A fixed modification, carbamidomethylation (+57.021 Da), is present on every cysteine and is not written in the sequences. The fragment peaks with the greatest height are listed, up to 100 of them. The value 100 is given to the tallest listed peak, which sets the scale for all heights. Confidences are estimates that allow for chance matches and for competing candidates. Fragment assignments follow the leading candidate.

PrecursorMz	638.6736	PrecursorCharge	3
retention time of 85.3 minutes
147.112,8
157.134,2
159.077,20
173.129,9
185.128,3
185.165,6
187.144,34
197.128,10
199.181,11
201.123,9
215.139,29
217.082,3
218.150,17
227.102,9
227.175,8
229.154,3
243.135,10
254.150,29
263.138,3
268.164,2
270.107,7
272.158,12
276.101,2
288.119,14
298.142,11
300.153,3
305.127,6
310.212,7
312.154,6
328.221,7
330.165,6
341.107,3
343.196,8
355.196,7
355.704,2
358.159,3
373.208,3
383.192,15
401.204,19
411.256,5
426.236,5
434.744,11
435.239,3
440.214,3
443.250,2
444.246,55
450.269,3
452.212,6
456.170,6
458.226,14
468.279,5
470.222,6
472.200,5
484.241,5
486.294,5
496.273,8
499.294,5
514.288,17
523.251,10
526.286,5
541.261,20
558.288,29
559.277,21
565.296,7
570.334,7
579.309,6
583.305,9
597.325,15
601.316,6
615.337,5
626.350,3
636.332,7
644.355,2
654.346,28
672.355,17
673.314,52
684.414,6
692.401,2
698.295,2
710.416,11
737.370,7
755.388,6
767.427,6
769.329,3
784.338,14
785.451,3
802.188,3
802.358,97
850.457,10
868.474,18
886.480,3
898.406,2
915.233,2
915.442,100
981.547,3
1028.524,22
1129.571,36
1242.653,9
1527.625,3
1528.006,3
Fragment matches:
147.112 y1
157.134 internal-IA-CO
159.077 b2
185.128 internal-IA
187.144 internal-TI-CO
197.128 internal-TI-H2O
199.181 internal-II-CO
201.123 y2-NH3
215.139 internal-TI
217.082 internal-DT
218.150 y2
227.102 internal-PE
227.175 internal-II
243.135 internal-IE
254.150 b3-H2O
270.107 internal-ADT-H2O
272.158 b3
288.119 internal-ADT
298.142 internal-PEA
300.153 internal-IAD
310.212 internal-TII-H2O
328.221 internal-TII
330.165 y3-NH3
343.196 b4
358.159 internal-IED
401.204 internal-IADT
426.236 y4-H2O
440.214 b5-H2O
443.250 internal-DTII
444.246 y4
456.170 internal-EDNP
458.226 b5
472.200 internal-IEDN
541.261 b6-H2O
558.288 y5
559.277 b6
565.296 y10^2
654.346 b7-H2O
672.355 b7
673.314 y6
767.427 b8-H2O
784.338 y7-H2O
785.451 b8
802.358 y7
868.474 b9-H2O
886.480 b9
898.406 y8-NH3
915.442 y8
981.547 b10-H2O
1028.524 y9
1129.571 y10
1242.653 y11
Shortlist:
- ASIADTIITIIEDNPEAK 99%
PTMs: none; Elemental formula: C83H140N20O31; Theoretical neutral mass: 1912.9993 Da; Cleavages seen: 15 of 17; Protein's organism: Psylliodes chrysocephalus; Observed mass: 1912.999 Da

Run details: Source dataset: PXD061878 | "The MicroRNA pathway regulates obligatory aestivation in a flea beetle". Material from Psylliodes chrysocephalus was analysed. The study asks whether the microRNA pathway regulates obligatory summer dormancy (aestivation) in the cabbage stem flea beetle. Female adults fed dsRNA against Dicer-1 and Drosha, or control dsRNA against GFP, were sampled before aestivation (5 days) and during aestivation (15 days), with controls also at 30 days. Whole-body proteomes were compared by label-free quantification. For digestion, trypsin was used. Spectra were recorded on Q Exactive using HCD fragmentation.